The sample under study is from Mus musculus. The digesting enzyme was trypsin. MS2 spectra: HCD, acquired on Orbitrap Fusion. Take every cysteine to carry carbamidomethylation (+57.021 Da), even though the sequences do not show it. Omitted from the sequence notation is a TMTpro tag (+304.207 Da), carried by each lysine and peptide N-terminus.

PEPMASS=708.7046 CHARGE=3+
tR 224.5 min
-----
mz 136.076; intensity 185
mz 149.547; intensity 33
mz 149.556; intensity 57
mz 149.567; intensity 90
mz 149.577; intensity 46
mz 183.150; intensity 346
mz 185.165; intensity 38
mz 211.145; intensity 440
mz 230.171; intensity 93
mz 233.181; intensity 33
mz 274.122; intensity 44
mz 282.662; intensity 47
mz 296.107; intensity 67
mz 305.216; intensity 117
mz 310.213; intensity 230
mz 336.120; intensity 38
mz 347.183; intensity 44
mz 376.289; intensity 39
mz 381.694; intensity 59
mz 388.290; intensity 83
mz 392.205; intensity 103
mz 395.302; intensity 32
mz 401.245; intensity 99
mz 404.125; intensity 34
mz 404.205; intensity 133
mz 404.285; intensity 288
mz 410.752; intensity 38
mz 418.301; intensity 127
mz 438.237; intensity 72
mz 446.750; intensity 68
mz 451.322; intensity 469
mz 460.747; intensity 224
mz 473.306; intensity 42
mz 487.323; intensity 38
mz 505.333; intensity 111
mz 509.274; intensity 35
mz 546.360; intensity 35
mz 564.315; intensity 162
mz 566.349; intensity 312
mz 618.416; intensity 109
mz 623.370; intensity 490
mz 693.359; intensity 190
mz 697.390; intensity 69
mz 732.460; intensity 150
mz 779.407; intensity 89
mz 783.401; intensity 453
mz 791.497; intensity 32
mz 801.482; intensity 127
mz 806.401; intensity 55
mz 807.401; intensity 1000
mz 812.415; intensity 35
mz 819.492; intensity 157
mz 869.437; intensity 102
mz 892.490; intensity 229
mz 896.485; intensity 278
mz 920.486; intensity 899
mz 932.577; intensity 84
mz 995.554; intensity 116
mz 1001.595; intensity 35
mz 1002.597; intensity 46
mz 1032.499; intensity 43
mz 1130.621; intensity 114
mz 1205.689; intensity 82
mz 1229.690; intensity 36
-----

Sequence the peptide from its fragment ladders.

The neutral mass is 2123.092 Da for the 3+ precursor at m/z 708.7046.

Reading from the C-terminal end, the y series starts at water plus a proton (19.018):
y1 451.322: +432.304 = K(+304.21)
y2 566.349: +115.027 = D
y3 697.390: +131.041 = M
y4 812.415: +115.025 = D
y5 869.437: +57.022 = G
y6 1032.499: +163.062 = Y
From: last y ion; to: whole peptide (MH+); difference: 1091.60 = an unassigned stretch

The b ions, taken from the N-terminus, build up from a proton (1.007):
b1 418.301: +417.294 = L/I with the terminal +304.21
b2 505.333: +87.032 = S
b3 618.416: +113.083 = L/I
b4 732.460: +114.044 = N
b5 819.492: +87.032 = S
b6 932.577: +113.085 = L/I

The complement of y 1032.499 lies 160.03 from b 932.577: C(+57.02)

The matched sequence, ISLNSLCYGDMDK, has a theoretical mass of 2123.089 Da. The mass differences alone cannot distinguish L from I.

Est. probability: 99%
Fragment annotation:
- y1, 451.322
- y2, 566.349
- y3, 697.390
- y4, 812.415
- y5, 869.437
- y6, 1032.499
- b1, 418.301
- b2, 505.333
- b3, 618.416
- b4, 732.460
- b5, 819.492
- b6, 932.577
- b2-H2O, 487.323
- b5-H2O, 801.482
- a5, 791.497
- int(YGD), 336.120
- imm(Y), 136.076
- whole tag, 305.216